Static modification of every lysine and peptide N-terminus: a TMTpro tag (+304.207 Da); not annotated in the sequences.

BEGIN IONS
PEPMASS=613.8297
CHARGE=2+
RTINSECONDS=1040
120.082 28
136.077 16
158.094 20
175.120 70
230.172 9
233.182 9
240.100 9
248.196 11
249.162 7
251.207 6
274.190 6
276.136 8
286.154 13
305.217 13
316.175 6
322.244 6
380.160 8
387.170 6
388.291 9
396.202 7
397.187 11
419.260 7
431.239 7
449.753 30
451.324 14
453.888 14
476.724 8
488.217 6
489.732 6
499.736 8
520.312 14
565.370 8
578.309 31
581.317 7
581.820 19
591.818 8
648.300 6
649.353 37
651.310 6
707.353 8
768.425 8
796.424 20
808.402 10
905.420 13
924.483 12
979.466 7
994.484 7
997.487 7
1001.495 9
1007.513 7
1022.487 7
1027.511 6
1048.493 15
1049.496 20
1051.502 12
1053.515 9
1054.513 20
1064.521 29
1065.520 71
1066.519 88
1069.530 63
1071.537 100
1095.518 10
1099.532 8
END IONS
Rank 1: NTEFQQR
Reliability: near certain
Mods: only the fixed ones
Elemental formula: C46[13C]7H84N14[15N]2O17
Precursor error: +5.9 ppm
Matched intensity: 28%
Protein: R3H domain-containing protein 2 (R3hdm2, Q80TM6)
Location: 248-254
Annotation:
  120.082 immonium F
  158.094 y1-NH3
  175.120 y1
  286.154 y2-NH3
  305.217 whole tag
  419.260 b1
  431.239 y3
  520.312 b2
  578.309 y4
  649.353 b3
  707.353 y5
  768.425 a4
  796.424 b4
  808.402 y6
  924.483 b5

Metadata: Sample: Mus musculus. Experimental condition: run type: fraction series; material: neocortex; fraction: basic pH fraction 42. Protein digestion was performed with trypsin. Instrument used: Orbitrap Exploris 480. Fragmentation used: HCD.